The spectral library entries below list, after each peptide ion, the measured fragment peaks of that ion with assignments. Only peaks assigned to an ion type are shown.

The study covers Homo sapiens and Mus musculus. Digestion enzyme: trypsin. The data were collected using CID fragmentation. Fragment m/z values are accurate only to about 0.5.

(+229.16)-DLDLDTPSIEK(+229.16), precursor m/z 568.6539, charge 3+
```text
309.7=4.3% y3(2+)
376.1=21.4% y1
401.8=74.8% y5(2+)
452.0=11.5% y6(2+) or b6(2+)
500.3=4.3% b7(2+)
505.3=56.8% y2
506.3=7.4% y2 M+1
534.7=5.1% b8-H2O(2+)
562.6=70.1% parent-H2O(3+)
591.3=100.0% b9-H2O(2+)
600.5=40.9% b9(2+)
618.2=6.1% y3
665.0=35.9% b10(2+)
801.3=7.5% b5
802.4=9.1% y5
902.4=51.2% b6
```
Posterior probability: 0.99

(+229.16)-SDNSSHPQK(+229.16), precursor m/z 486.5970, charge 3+
```text
301.2=84.3% y3(2+)
369.6=7.4% y4(2+)
376.1=28.1% y1
377.3=3.9% y1 M+1
420.1=28.3% b6-H2O(2+)
429.2=29.2% b6(2+)
432.1=15.0% b2
468.7=4.7% b7-H2O(2+)
480.6=29.2% parent-H2O(3+)
504.3=20.1% y2
505.4=6.1% y2 M+1
513.8=21.2% y7(2+)
541.6=3.9% b8(2+)
601.3=100.0% y3
602.4=19.1% y3 M+1
633.2=6.0% b4
702.2=14.2% b5-H2O
703.3=6.0% b5-H2O M+1
857.2=33.1% b6
```
Posterior probability: 0.99

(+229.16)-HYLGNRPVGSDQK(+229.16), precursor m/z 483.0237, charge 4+
```text
252.7=9.8% y2(2+)
265.8=16.5% b2(2+)
322.3=44.3% b3(2+)
350.7=11.5% b4(2+) or b7-H2O(3+)
367.2=41.4% b1
376.2=83.8% y1
377.2=21.8% y1 M+1
437.7=13.9% b10(3+)
467.5=11.3% y11(3+)
476.0=100.0% b11(3+)
487.2=15.9% y2-NH3
504.2=32.3% y2
518.8=61.5% b12(3+)
521.8=13.9% y12(3+)
530.2=46.2% b2
531.3=12.4% b2 M+1
584.1=20.7% b8(2+)
612.5=29.4% b9(2+)
647.0=14.8% b10-H2O(2+)
656.3=42.7% b10(2+)
700.7=20.9% y11(2+)
713.7=81.2% b11(2+)
```
Posterior probability: 0.99

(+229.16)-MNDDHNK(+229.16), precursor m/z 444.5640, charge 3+
```text
314.4=33.8% y3(2+)
371.7=59.1% y4(2+)
376.2=20.2% y1
377.2=2.0% y1 M+1
412.7=4.2% b5-H2O(2+)
421.7=28.4% b5(2+)
429.4=20.3% y5(2+)
438.6=100.0% parent-H2O(3+)
473.3=5.4% y2-NH3
478.6=16.3% b6(2+)
490.2=49.4% y2
491.3=7.0% y2 M+1
590.1=49.7% b3
591.2=8.1% b3 M+1
```
Posterior probability: 0.99